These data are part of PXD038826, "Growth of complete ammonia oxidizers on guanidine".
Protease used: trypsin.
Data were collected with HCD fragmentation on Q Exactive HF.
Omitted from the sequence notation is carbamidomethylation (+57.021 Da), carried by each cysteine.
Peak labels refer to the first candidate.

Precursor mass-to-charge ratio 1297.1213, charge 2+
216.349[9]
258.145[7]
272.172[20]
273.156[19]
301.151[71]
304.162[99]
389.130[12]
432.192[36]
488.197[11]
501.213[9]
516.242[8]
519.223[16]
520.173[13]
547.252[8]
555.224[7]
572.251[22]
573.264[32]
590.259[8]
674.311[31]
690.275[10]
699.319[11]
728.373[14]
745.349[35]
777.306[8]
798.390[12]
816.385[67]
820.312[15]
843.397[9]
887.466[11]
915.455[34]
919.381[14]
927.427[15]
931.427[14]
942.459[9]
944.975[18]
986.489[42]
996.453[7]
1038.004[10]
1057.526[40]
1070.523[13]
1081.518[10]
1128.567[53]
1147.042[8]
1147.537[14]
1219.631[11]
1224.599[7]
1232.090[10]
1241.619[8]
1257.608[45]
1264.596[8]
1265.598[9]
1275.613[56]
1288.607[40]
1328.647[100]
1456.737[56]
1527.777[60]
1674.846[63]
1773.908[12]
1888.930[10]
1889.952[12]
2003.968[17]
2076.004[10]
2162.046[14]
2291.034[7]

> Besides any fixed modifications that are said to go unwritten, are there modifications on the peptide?
Yes, list carbamylation on the N-terminus.

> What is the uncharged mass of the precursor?
That works out to 2592.228 Da: (m/z − 1.00728) × 2.

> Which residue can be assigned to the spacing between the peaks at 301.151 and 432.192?
Spacing 131.041 -> methionine (M), residue mass 131.040.

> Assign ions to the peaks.
* 304.162 = y2 +ER
* 516.242 = y4 +PD
* 573.264 = y5 +G
* 674.311 = y6 +T
* 745.349 = y7 +A
* 816.385 = y8 +A
* 915.455 = y9 +V
* 986.489 = y10 +A
* 1057.526 = y11 +A
* 1128.567 = y12 +A
* 1257.608 = y13 +E
* 1328.647 = y14 +A
* 1456.737 = y15 +K
* 1527.777 = y16 +A
* 1674.846 = y17 +F
* 1773.908 = y18 +V
* 887.466 = y18^2+
* 1888.930 = y19 +D
* 944.975 = y19^2+
* 2003.968 = y20 +D
* 1038.004 = y21^2+ +A
* 2162.046 = y22 +S
* 1081.518 = y22^2+
* 1147.042 = y23^2+ +M
* 1232.090 = y25^2+ +GL
* 301.151 = b3 +[Carbamyl]-SGL
* 432.192 = b4 +M
* 519.223 = b5 +S
* 590.259 = b6 +A
* 820.312 = b8 +DD
* 919.381 = b9 +V
* 501.213 = b5-H2O
* 572.251 = b6-H2O
* 273.156 = a3
* 1288.607 = precursor-NH3^2+
* 389.130 = internal SADD
* 1147.537 = y23^2+ isotope

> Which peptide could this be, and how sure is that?
[Carbamyl]-SGLMSADDVFAKAEAAAVAATGPDER (highly likely)

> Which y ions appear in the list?
y2, y4, y5, y6, y7, y8, y9, y10, y11, y12, y13, y14, y15, y16, y17, y18, y19, y20, y21, y22, y23 and y25.